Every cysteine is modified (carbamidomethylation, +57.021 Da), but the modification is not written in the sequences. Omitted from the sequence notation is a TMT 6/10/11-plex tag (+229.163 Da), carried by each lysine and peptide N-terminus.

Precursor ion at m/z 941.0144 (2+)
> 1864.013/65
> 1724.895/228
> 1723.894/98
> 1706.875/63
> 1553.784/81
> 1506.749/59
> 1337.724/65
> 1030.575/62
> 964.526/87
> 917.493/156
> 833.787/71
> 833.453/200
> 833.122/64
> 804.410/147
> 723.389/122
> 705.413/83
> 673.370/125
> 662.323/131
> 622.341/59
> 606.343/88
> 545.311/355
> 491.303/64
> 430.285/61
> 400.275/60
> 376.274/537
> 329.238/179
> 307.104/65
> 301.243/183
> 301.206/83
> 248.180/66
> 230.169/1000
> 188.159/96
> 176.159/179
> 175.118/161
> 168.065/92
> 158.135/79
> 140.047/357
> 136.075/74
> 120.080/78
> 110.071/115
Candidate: VTDQMLLQTMDK 99%
PTMs: only the fixed ones
Elemental formula: C75[13C]8H143N17[15N]2O25S2
Error: -0.6 ppm
Explained intensity: 53%
Bond coverage: 11 of 11
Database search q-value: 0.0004
From protein: Uncharacterized protein (NEMVEDRAFT_v1g91061, A7RRW9)
Protein's organism: Nematostella vectensis
Fragment assignments:
230.169 whole tag
376.274 y1
545.311 b3
301.243 a1
329.238 b1
917.493 b6
804.410 b5
673.370 b4
723.389 y4
964.526 y6
491.303 y2
1030.575 b7
430.285 b2
622.341 y3

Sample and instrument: The sample derives from Nematostella vectensis. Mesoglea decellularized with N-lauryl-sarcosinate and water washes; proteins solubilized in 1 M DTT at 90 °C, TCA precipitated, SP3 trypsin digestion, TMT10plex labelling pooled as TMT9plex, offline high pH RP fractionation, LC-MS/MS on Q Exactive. Experimental condition: material: decellularized mesoglea (extracellular matrix). The proteins were cleaved with trypsin. The instrument was Q Exactive.